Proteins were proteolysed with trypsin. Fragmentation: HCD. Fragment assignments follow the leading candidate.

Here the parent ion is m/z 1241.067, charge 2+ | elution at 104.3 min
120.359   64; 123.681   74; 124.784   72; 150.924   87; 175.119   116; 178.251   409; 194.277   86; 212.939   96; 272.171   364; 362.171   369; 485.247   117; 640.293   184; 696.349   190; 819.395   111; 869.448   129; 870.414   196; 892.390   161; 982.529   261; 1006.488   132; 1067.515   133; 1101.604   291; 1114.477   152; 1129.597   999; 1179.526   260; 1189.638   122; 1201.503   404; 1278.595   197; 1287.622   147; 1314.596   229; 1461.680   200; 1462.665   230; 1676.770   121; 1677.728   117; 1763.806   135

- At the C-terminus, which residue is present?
  That is arginine (R).

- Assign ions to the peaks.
  175.119 y1; 272.171 y2; 870.414 y7; 1114.477 y9; 1201.503 y10; 1314.596 y11; 1461.680 y12; 1676.770 y14; 1763.806 y15; 362.171 b3; 892.390 b8

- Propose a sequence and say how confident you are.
  VFDIENSSQFLSEDYSNSFPR, probability 99%